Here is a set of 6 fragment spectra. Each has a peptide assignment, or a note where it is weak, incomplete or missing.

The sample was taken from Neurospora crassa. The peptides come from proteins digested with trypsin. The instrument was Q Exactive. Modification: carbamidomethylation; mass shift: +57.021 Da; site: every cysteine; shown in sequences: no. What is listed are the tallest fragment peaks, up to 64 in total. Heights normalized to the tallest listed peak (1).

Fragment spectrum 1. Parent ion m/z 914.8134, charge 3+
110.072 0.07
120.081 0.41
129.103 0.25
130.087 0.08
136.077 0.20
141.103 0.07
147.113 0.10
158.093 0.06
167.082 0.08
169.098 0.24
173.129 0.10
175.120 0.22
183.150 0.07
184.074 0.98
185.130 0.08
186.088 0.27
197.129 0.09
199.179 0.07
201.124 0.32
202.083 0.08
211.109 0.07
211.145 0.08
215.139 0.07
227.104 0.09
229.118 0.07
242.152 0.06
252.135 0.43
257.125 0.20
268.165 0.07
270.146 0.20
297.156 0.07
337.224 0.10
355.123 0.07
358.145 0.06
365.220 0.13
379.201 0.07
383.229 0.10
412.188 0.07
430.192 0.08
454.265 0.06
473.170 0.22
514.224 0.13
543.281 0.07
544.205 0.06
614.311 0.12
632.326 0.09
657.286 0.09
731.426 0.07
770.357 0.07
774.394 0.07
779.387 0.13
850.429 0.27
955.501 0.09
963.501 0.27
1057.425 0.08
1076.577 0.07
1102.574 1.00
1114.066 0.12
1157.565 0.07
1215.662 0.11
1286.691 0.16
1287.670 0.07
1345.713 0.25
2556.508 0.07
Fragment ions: none made
Candidate peptides: no peptide assigned

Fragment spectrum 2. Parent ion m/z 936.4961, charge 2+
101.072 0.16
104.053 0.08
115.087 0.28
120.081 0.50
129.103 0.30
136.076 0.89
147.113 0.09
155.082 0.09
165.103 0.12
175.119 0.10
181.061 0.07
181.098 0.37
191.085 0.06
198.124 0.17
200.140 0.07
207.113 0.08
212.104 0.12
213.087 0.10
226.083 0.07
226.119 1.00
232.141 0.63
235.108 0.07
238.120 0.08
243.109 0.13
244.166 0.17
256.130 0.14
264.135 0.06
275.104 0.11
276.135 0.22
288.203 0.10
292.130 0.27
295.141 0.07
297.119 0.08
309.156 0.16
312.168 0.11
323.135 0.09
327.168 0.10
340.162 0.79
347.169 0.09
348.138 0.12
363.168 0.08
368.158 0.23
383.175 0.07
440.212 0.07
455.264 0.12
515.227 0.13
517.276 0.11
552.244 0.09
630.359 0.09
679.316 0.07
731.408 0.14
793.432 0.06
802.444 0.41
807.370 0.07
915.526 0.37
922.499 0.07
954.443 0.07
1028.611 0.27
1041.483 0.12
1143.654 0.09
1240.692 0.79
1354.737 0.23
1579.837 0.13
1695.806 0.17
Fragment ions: none made
Candidate peptides: not identified

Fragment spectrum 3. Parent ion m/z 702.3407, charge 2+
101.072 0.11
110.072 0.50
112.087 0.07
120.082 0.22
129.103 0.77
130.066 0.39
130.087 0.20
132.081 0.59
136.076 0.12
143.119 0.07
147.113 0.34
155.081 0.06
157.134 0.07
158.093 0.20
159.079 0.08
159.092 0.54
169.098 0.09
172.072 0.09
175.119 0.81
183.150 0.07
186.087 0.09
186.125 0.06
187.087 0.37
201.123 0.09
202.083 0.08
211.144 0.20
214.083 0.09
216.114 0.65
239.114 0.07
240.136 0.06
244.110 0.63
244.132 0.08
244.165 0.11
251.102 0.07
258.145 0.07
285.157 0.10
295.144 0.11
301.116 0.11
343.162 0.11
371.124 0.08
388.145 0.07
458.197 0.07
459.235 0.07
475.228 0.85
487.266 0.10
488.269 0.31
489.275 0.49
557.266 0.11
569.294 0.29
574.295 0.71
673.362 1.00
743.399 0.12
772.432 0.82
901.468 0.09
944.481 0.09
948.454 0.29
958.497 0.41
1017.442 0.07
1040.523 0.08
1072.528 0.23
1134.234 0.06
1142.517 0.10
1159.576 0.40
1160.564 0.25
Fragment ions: none made
Candidate peptides: unidentified

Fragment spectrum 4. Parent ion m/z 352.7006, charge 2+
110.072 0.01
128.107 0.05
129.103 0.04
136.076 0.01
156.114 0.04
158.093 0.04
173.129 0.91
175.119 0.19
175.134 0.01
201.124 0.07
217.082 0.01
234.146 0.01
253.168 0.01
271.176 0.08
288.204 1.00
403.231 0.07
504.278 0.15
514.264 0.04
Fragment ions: none made
Candidate peptides: no peptide assigned

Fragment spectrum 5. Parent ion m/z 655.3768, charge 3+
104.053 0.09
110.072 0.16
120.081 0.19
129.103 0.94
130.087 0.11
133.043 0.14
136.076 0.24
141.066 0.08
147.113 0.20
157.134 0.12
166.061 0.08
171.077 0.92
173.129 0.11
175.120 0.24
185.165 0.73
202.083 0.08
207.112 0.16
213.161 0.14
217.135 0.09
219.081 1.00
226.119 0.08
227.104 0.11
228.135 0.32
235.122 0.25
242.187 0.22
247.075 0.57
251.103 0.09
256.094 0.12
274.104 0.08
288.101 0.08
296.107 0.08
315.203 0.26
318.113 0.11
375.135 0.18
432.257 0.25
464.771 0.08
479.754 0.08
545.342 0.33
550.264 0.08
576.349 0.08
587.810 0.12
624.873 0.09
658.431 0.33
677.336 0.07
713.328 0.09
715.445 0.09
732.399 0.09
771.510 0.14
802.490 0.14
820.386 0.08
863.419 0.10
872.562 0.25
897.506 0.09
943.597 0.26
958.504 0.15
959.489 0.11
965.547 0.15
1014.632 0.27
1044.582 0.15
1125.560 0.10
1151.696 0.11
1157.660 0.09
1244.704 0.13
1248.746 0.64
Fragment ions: none made
Candidate peptides: unknown

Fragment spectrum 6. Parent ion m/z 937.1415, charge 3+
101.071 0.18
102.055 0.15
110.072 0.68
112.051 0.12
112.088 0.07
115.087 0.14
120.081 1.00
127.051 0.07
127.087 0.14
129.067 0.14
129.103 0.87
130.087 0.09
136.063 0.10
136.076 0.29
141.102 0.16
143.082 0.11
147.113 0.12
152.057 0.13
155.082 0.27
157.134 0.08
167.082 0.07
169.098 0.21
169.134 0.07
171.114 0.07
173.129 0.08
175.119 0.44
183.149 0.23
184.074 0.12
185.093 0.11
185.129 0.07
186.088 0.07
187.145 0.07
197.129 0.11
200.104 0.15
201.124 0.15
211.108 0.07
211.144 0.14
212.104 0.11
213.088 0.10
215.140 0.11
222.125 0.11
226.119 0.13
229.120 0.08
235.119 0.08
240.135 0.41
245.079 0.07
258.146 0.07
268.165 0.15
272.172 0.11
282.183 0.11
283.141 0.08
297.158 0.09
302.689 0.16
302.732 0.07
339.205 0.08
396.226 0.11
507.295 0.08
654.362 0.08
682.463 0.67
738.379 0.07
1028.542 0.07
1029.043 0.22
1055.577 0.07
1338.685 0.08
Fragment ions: y1 +R 175.119, y2 +P 272.172, b2 +QG 186.088, a1 101.071, immonium H 110.072, immonium R-NH3 112.088
Candidate peptides: {"QGAAASAPASTSTSSRQAHTGARSAARPR": "50%"}